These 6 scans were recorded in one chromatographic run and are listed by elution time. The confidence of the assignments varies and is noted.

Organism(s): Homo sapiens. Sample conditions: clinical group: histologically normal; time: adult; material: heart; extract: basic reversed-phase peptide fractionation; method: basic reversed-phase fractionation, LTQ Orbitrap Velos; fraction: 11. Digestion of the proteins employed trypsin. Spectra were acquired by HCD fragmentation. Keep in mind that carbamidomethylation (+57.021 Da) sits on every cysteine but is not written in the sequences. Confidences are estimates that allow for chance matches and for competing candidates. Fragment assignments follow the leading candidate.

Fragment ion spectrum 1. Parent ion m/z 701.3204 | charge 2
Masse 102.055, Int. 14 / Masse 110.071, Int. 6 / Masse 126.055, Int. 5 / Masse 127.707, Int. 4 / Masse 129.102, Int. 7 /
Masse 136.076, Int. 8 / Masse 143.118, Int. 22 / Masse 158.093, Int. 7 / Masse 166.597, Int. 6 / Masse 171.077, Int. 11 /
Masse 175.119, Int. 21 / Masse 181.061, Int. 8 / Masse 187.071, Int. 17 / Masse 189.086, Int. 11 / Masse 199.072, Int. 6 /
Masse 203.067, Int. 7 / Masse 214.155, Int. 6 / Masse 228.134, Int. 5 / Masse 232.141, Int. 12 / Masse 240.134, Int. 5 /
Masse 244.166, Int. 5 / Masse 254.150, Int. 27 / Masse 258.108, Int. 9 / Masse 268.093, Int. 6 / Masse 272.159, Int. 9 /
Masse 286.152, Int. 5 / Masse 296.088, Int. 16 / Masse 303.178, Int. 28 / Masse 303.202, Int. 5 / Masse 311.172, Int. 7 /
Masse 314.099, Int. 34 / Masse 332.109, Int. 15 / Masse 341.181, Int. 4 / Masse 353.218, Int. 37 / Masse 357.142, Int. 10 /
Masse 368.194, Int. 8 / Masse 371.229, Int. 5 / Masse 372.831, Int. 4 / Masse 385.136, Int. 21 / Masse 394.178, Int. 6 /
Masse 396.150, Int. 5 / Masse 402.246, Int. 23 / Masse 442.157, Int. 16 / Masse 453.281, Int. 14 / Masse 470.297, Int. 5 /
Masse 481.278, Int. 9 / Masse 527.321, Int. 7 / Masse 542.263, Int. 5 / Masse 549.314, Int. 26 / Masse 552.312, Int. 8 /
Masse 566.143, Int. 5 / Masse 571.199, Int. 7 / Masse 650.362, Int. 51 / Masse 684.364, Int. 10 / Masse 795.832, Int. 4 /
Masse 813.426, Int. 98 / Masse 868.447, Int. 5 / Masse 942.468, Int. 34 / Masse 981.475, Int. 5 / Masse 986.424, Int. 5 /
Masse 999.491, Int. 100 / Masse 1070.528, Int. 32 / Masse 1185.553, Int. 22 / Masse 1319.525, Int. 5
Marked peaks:
102.06	a(1)
136.08	imm. Y
158.09	y(1)-17
175.12	y(1)
187.07	internal DA
189.09	a(2)
199.07	b(2)-18
203.07	internal SD
228.13	internal VAG
232.14	y(2)
258.11	internal AGE
286.15	y(3)-17
303.18	y(3)
314.10	b(3)-18
332.11	b(3)
385.14	b(4)-18
402.25	y(4)
442.16	b(5)-18
549.31	y(5)
571.20	b(6)-18
650.36	y(6)
813.43	y(7)
942.47	y(8)
981.48	y(9)-18
999.49	y(9)
1070.53	y(10)
1185.55	y(11)
Candidates:
1) Q(+0.98)SDAGEYTFVAGR [99%]
Precursor mass error: +3.9 ppm
Backbone bonds with an ion: 11 of 12
Measured neutral mass: 1400.626 Da

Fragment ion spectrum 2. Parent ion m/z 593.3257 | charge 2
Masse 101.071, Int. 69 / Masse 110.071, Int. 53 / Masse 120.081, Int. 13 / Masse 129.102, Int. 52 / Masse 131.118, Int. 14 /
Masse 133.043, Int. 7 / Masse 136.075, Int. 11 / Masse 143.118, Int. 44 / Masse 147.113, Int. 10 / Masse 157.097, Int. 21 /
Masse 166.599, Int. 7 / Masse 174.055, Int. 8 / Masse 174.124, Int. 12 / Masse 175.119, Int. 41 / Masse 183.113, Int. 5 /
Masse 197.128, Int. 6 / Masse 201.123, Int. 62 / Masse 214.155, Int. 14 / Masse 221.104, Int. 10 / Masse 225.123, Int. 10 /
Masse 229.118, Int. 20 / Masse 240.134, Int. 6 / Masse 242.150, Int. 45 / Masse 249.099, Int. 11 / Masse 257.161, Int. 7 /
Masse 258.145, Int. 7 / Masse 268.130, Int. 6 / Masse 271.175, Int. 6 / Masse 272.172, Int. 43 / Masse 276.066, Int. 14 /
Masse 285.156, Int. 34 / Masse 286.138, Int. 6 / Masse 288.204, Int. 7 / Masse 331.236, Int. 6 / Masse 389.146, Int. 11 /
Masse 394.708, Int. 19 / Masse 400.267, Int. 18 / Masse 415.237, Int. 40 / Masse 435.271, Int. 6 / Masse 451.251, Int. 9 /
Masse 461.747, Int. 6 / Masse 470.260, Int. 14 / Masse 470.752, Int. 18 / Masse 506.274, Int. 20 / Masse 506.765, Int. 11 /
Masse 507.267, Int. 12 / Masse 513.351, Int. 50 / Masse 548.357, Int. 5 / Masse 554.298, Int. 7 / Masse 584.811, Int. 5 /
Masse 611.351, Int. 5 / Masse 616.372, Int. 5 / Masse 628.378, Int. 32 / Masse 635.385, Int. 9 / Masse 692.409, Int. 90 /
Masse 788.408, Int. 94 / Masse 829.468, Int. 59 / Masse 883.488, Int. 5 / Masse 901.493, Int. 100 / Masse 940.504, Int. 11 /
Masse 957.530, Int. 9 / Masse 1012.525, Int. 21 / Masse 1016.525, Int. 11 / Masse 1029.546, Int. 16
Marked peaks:
101.07	imm. Q
129.10	a(1)
133.04	imm. C(cam)
157.10	b(1)
175.12	y(1)
201.12	internal DI-28
214.16	internal QI-28
229.12	internal DI
242.15	internal QI
257.16	a(2)
268.13	b(2)-17
272.17	y(2)
276.07	internal CD
285.16	b(2)
389.15	internal ICD
394.71	y(6)^2+
400.27	y(3)
451.25	y(7)^2+
506.77	y(8)-17^2+
507.27	y(8)-17^2+ isotope
513.35	y(4)
584.81	parent-17^2+
611.35	y(5)-17
628.38	y(5)
788.41	y(6)
883.49	y(7)-18
901.49	y(7)
1012.53	y(8)-17
1029.55	y(8)
Candidates:
1) (+43.01)-LQICDIKPR [99%]
Precursor mass error: +2.8 ppm
Backbone bonds with an ion: 8 of 8
Measured neutral mass: 1184.637 Da

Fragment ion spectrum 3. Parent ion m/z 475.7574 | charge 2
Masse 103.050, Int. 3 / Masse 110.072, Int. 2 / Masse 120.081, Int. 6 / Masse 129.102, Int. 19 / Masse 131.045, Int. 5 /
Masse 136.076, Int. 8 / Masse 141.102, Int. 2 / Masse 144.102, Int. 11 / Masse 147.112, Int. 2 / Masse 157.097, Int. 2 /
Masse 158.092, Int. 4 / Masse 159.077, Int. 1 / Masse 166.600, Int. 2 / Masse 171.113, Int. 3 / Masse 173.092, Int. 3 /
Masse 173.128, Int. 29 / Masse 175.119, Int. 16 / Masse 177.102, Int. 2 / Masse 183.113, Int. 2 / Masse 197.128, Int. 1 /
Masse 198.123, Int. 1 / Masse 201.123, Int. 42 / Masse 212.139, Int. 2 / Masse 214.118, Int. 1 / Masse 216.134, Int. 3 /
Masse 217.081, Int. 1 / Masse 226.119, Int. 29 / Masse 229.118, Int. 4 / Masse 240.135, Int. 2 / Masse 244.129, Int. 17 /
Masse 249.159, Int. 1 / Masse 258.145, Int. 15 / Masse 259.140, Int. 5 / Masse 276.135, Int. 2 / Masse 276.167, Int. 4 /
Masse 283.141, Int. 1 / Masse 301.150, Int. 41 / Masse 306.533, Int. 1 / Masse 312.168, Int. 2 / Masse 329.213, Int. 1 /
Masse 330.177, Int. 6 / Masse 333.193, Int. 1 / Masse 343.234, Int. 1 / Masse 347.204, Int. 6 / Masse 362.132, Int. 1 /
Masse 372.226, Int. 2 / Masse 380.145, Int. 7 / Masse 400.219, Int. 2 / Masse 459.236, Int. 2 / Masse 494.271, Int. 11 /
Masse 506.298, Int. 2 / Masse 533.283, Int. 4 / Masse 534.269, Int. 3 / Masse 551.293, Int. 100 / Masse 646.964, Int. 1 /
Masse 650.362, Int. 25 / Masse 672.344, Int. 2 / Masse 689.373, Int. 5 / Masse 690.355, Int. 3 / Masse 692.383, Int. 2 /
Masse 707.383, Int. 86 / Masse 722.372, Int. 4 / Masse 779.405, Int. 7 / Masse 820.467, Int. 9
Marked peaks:
103.05	a(1)
120.08	imm. F
129.10	internal GV-28
131.05	b(1)
157.10	internal GV
158.09	y(1)-17
171.11	internal LG
173.09	internal AT
175.12	y(1)
214.12	internal GVG
216.13	a(2)
226.12	b(2)-18
244.13	b(2)
259.14	y(2)-17
276.14	internal GFA
276.17	y(2)
283.14	b(3)-18
301.15	b(3)
330.18	y(3)-17
347.20	y(3)
372.23	a(4)
400.22	b(4)
494.27	y(4)
533.28	y(5)-18
534.27	y(5)-17
551.29	y(5)
650.36	y(6)
689.37	y(7)-18
690.36	y(7)-17
707.38	y(7)
820.47	y(8)
Candidates:
1) (+43.01)-SLGVGFATR [99%]
Precursor mass error: +2.2 ppm
Backbone bonds with an ion: 8 of 8
Measured neutral mass: 949.500 Da

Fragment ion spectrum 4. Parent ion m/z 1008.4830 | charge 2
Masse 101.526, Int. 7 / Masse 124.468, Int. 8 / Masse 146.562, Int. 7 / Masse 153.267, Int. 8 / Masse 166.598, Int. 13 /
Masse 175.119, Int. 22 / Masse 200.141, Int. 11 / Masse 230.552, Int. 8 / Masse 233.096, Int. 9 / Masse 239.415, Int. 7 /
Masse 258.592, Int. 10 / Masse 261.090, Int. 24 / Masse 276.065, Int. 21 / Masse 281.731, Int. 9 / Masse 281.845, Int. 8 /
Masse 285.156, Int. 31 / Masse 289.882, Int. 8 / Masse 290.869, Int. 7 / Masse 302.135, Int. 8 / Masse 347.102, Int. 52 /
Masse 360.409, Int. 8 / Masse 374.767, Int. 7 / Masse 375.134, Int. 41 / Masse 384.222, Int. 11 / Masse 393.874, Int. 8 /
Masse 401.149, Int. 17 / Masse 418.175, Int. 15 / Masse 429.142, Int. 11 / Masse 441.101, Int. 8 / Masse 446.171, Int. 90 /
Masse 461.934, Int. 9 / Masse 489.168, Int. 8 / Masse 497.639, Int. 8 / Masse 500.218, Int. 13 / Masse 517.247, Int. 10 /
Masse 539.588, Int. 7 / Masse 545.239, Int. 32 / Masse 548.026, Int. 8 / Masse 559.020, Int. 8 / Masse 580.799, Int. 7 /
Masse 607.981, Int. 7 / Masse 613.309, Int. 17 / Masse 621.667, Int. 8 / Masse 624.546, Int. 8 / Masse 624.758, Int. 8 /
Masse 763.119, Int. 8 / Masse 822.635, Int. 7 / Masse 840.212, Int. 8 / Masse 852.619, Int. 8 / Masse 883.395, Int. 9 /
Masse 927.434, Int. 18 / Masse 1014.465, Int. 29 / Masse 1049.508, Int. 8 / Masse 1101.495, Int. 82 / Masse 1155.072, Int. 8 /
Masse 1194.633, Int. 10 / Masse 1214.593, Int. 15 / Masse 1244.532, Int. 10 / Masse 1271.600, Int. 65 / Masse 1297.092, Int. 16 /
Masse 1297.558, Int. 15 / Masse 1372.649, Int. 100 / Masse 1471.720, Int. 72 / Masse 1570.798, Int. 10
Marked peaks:
175.12	y(1)
276.07	internal CN(+0.98)
347.10	internal CN(+0.98)A
375.13	b(3)
418.18	a(4)
429.14	b(4)-17
446.17	b(4)
517.25	a(5)
545.24	b(5)
613.31	y(4)
927.43	y(7)
1014.47	y(8)
1101.50	y(9)
1214.59	y(10)
1271.60	y(11)
1372.65	y(12)
1471.72	y(13)
1570.80	y(14)
Candidates:
1) VCN(+0.98)AVVTGLSSGQEYQFR [99%]
Precursor mass error: +4.8 ppm
Backbone bonds with an ion: 11 of 17
Measured neutral mass: 2014.951 Da

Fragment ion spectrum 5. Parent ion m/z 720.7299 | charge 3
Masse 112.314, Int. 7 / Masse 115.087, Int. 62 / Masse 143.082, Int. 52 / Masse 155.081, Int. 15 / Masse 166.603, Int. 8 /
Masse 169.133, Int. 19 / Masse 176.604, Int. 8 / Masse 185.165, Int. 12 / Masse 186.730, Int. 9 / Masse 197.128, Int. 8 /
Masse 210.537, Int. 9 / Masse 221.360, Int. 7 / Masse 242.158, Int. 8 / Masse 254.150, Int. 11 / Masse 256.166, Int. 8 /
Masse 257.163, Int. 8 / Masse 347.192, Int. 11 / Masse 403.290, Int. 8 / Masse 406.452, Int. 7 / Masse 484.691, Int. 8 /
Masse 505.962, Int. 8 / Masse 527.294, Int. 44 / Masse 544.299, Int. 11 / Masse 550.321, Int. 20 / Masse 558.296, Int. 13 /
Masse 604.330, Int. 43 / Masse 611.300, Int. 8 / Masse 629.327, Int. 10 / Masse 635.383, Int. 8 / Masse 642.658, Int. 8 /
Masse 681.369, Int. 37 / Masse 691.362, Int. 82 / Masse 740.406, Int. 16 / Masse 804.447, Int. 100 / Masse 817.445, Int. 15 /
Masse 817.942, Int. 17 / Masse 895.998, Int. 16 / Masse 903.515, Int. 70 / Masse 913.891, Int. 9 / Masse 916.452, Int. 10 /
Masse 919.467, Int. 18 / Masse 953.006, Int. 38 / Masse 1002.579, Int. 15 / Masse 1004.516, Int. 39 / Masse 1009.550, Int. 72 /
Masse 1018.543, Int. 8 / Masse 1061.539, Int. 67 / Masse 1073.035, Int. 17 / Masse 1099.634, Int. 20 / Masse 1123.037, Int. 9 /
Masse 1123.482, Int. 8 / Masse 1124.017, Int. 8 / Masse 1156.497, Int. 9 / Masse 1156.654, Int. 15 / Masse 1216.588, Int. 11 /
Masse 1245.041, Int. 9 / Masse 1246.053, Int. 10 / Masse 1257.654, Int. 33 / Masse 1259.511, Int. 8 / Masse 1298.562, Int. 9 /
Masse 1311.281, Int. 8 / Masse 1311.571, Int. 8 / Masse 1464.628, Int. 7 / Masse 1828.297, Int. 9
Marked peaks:
115.09	a(1)
143.08	b(1)
155.08	internal PG
169.13	internal PV-28
197.13	internal PV
254.15	internal GPV
256.17	b(2)
347.19	y(3)
527.29	b(4)
550.32	y(11)^2+
604.33	y(6)
629.33	b(12)^2+
681.37	b(6)
691.36	y(7)
740.41	y(15)^2+
804.45	y(8)
817.45	y(17)^2+
817.94	y(17)^2+ isotope
903.52	y(9)
953.01	y(19)^2+
1002.58	y(10)
1004.52	b(9)
1009.55	y(20)^2+
1061.54	b(10)
1099.63	y(11)
1156.65	y(12)
1257.65	b(12)
Candidates:
1) (+43.01)-VLDRPGPPEGPVVISGVTAEK [99%]
Precursor mass error: +4.3 ppm
Backbone bonds with an ion: 12 of 20
Measured neutral mass: 2159.168 Da

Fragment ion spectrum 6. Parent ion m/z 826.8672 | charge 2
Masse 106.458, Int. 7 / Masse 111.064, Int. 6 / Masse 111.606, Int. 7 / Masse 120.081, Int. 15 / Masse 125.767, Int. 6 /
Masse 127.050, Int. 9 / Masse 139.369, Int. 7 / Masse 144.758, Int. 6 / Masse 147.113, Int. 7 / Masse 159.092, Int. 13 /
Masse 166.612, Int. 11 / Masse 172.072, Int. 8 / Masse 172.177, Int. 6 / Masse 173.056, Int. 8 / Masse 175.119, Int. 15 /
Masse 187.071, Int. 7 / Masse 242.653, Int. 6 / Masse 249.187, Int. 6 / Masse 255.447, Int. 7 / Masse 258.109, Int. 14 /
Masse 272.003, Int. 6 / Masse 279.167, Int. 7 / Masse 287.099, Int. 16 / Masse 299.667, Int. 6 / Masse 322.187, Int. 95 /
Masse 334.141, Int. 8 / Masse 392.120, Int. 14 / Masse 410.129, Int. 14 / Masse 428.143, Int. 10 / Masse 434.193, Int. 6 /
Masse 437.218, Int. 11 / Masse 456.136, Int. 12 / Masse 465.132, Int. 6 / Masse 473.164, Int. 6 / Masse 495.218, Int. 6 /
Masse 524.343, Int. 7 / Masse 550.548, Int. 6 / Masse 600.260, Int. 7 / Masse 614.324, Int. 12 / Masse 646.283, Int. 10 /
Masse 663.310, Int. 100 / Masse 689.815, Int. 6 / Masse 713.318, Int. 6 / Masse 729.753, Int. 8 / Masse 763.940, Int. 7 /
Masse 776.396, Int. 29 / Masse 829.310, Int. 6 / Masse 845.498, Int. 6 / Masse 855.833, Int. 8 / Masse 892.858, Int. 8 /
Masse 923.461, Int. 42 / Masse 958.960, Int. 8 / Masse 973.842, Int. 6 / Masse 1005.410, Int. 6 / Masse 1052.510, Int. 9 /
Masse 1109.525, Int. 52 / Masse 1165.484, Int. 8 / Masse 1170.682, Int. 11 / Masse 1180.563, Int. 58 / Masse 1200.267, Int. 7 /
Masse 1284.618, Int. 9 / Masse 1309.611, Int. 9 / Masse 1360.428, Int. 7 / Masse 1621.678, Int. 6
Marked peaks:
120.08	imm. F
172.07	b(2)
173.06	internal GN(+0.98)
175.12	y(1)
187.07	internal GE
258.11	internal GEA
287.10	b(3)
322.19	y(2)
334.14	internal GEF
437.22	y(3)
456.14	b(5)-17
473.16	b(5)
646.28	y(5)-17
663.31	y(5)
776.40	y(6)
923.46	y(7)
1052.51	y(8)
1109.53	y(9)
1180.56	y(10)
1309.61	y(11)
Candidates:
1) NGN(+0.98)GEAGEFLPEDFR [75%]
2) N(+0.98)GNGEAGEFLPEDFR [25%]
Measured neutral mass: 1651.720 Da